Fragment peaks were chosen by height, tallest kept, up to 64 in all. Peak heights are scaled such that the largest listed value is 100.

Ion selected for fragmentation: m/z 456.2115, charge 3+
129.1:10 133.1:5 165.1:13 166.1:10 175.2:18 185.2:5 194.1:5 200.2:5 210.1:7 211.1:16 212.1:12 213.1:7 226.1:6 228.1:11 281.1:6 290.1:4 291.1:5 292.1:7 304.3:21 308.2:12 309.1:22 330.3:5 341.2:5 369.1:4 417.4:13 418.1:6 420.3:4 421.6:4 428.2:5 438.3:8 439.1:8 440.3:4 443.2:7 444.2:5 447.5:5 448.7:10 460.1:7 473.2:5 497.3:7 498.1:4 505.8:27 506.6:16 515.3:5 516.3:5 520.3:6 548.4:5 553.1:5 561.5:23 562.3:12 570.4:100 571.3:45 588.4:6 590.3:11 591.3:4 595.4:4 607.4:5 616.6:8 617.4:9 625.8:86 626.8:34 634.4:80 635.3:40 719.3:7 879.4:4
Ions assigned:
m/z 175.2: y1 +R
m/z 304.3: y2 +E
m/z 607.4: y4 +FR
m/z 448.7: y6²⁺ +C(+57.02)E
m/z 505.8: y7²⁺ +N
m/z 570.4: y8²⁺ +E
m/z 634.4: y9²⁺ +Q
m/z 228.1: b2 +VQ
m/z 590.3: y4-NH3
m/z 561.5: y8-H2O²⁺
m/z 210.1: b2-H2O
m/z 211.1: b2-NH3
m/z 200.2: a2
m/z 591.3: y4-NH3 isotope
Putative IDs:
#1 VQENC(+57.02)EFRER, almost certain, 99%
Mods: carbamidomethylation on C5 | Calculated mass: 1365.6095 Da | Precursor error: +2.3 ppm | Bond coverage: 7 of 9 | Neutral mass: 1365.613 Da | Order not fixed by the main ion series: C5-E6, F7-R8

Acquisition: Source species: Sus scrofa domesticus. Recorded for this sample: strain: Duroc; material: seminal plasma extracellular vesicles; method: nano-LC C18, Orbitrap Fusion Lumos, positive mode, data-dependent acquisition. Enzyme used for proteolysis: trypsin. MS/MS fragmentation: HCD. Fragment m/z values are accurate only to about 0.5.